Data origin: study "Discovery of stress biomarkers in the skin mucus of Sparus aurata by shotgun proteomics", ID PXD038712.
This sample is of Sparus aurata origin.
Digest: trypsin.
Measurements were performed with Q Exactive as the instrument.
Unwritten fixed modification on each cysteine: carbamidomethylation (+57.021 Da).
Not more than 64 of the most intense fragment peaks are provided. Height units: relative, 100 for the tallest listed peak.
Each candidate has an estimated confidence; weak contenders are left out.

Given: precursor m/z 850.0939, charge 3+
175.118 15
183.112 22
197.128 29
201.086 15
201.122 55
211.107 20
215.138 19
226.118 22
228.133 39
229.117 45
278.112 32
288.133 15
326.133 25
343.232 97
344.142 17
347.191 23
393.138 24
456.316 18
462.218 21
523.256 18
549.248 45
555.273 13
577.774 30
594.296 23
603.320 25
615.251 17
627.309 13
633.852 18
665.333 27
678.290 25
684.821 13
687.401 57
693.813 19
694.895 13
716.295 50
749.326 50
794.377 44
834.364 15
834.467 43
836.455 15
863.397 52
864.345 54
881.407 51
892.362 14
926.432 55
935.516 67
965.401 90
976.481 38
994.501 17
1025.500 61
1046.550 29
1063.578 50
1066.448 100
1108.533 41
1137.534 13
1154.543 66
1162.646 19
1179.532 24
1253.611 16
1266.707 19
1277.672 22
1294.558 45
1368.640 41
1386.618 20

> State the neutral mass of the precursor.
Mass (neutral) 2547.260 Da, computed as (m/z − 1.00728) × 3.

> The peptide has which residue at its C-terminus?
It is lysine (K).

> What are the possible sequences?
VQSHAAAESINYDVQTFGSSLPVK (0.99)

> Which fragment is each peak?
y3 343.232
y9 935.516
y7 687.401
int. SI 201.122
b9-H2O 863.397
b9 881.407
y10 1063.578
b8 794.377
y8 834.467
b11 1108.533
b2 228.133
b10-H2O 976.481
int. NY 278.112
int. PV 197.128
y10-NH3 1046.550
b7 665.333
int. NYD 393.138
b6 594.296
y12 1277.672
int. SI-H2O 183.112
b2-NH3 211.107
b13 1386.618
y11 1162.646
b13(2+) 693.813
y4 456.316
b5 523.256
int. AE 201.086

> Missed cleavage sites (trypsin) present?
None were missed.